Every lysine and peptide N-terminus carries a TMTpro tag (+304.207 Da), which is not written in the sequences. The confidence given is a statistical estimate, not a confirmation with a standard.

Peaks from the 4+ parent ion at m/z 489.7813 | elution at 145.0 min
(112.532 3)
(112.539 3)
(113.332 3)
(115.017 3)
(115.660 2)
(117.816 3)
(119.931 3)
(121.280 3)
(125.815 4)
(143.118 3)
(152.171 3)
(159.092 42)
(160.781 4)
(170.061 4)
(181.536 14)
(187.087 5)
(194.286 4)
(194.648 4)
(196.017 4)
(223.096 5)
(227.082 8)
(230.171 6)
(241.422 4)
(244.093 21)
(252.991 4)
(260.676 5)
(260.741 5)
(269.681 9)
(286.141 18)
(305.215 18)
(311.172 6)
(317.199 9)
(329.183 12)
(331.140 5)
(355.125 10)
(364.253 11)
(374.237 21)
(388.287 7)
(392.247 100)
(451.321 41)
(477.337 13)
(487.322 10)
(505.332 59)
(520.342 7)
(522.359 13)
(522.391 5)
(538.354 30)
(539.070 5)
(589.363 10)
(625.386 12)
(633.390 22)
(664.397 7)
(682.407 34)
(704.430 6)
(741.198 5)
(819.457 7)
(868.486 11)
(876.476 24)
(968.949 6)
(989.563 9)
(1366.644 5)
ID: SIQADGLVWGSSK 99%
Mods: only the fixed ones | Formula: C75[13C]14H144N18[15N]4O26 | Calculated mass: 1955.0973 Da | Bond coverage: 12 of 12 | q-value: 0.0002
What each peak is:
(112.532 3) "none"
(112.539 3) "none"
(113.332 3) "none"
(115.017 3) "none"
(115.660 2) "none"
(117.816 3) "none"
(119.931 3) "none"
(121.280 3) "none"
(125.815 4) "none"
(143.118 3) "none"
(152.171 3) "none"
(159.092 42) "immonium W"
(160.781 4) "none"
(170.061 4) "none"
(181.536 14) "none"
(187.087 5) "none"
(194.286 4) "none"
(194.648 4) "none"
(196.017 4) "none"
(223.096 5) "none"
(227.082 8) "none"
(230.171 6) "none"
(241.422 4) "none"
(244.093 21) "ADG internal"
(252.991 4) "none"
(260.676 5) "y2-H2O++"
(260.741 5) "none"
(269.681 9) "y2++"
(286.141 18) "DGL internal"
(305.215 18) "intact tag"
(311.172 6) "none"
(317.199 9) "none"
(329.183 12) "none"
(331.140 5) "WGS internal"
(355.125 10) "none"
(364.253 11) "a1+"
(374.237 21) "none"
(388.287 7) "none"
(392.247 100) "b1+"
(451.321 41) "y1+"
(477.337 13) "a2+"
(487.322 10) "b2-H2O+"
(505.332 59) "b2+"
(520.342 7) "y2-H2O+"
(522.359 13) "none"
(522.391 5) "none"
(538.354 30) "y2+"
(539.070 5) "none"
(589.363 10) "none"
(625.386 12) "y3+"
(633.390 22) "b3+"
(664.397 7) "y4-H2O+"
(682.407 34) "y4+"
(704.430 6) "b4+"
(741.198 5) "none"
(819.457 7) "b5+"
(868.486 11) "y5+"
(876.476 24) "b6+"
(968.949 6) "none"
(989.563 9) "b7+"
(1366.644 5) "none"

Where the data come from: Taxon: Mus musculus. Sample details: strain: Ts65Dn x B6C3F1 offspring; material: cerebral cortex synaptic fraction; extract: Triton-insoluble synaptic fraction. Proteins were subjected to digestion with trypsin. Which instrument? Orbitrap Fusion.